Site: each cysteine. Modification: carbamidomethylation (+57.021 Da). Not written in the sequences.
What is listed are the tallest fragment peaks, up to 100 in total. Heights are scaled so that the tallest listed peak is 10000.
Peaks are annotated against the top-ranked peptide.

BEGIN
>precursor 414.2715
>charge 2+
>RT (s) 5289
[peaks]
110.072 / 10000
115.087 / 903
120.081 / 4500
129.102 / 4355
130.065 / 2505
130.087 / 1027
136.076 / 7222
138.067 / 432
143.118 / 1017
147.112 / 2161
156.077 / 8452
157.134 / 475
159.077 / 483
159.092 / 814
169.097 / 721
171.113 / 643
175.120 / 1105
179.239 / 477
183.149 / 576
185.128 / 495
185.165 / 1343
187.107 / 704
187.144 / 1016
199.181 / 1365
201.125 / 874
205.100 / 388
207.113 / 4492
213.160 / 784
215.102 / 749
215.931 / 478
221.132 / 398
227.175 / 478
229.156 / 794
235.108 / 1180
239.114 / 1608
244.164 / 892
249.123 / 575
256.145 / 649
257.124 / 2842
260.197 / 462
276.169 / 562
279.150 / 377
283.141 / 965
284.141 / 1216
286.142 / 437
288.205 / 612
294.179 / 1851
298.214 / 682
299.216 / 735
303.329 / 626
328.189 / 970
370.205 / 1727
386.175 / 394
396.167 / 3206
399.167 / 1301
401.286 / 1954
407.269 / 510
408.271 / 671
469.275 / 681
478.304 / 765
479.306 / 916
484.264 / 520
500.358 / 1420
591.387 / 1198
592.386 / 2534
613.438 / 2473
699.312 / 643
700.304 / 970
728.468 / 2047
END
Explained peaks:
y1: 175.120
a2: 187.107
b2: 215.102
y2: 288.205
b3: 328.189
y3: 401.286
y4: 500.358
y5: 613.438
y6: 728.468
Top hit: VDLVLIR
Estimated confidence: good, 90%
Modified residues: none | Share of listed intensity explained: 12% | Bonds covered: 6 of 6 | Specificity: one end was not made by the enzyme

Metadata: Proteins were subjected to digestion with trypsin. Which fragmentation method? HCD.